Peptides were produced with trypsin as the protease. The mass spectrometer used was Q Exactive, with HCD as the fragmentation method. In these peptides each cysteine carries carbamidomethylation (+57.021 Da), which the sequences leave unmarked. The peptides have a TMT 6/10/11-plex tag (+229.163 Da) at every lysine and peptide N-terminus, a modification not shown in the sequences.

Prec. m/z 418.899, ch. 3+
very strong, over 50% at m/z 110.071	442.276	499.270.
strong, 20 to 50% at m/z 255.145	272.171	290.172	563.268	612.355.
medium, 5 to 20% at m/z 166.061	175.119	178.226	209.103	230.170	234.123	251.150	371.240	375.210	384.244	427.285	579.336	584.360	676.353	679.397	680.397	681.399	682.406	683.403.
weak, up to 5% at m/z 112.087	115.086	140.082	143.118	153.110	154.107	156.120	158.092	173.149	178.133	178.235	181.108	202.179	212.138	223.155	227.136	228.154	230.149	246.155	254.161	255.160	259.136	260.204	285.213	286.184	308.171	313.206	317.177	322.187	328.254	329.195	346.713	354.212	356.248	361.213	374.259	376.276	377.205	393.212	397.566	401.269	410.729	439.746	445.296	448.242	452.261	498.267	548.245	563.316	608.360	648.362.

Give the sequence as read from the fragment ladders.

Precursor: m/z 418.899; charge: 3+; neutral mass: 1253.675 Da.

y ladder, read from the C-terminal end, beginning with water plus a proton (19.018):
y1 175.119: +156.101 = R
y2 272.171: +97.052 = P
y3 371.240: +99.069 = V
y4 442.276: +71.036 = A
y5 579.336: +137.060 = H
What remains between the final y ion and the whole peptide (MH+)? 675.35 = an open gap

b ions: N-terminus first, starting mass one proton (1.007):
b1 377.205: +376.198 = M(+15.99) with the terminal +229.16
b2 448.242: +71.037 = A
b3 563.268: +115.026 = D
b4 676.353: +113.085 = L/I

The matched peptide reads M(ox)ADLHAVPR and has a calculated mass of 1253.675 Da. The steps do not tell L from I, so the letters chosen there are not shown by the ladders.

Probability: 0.99
Peaks accounted for: 499.270 b3-CH4SO, 442.276 y4, 110.071 H immonium, 255.145 y2-NH3, 290.172 y5²⁺, 272.171 y2, 563.268 b3, 612.355 b4-CH4SO, 371.240 y3, 175.119 y1, 579.336 y5, 230.170 cleaved tag, 209.103 int(HA), 251.150 int(LH), 676.353 b4, 384.244 b2-CH4SO, 346.713 y6²⁺, 158.092 y1-NH3, 308.171 int(HAV), 181.108 int(HA-CO), 223.155 int(LH-CO), 448.242 b2, 322.187 int(LHA), 377.205 b1, 648.362 a4, 439.746 y8²⁺, 354.212 y3-NH3, 397.566 parent-CH4SO³⁺, 112.087 R-NH3 immonium, 254.161 y2-H2O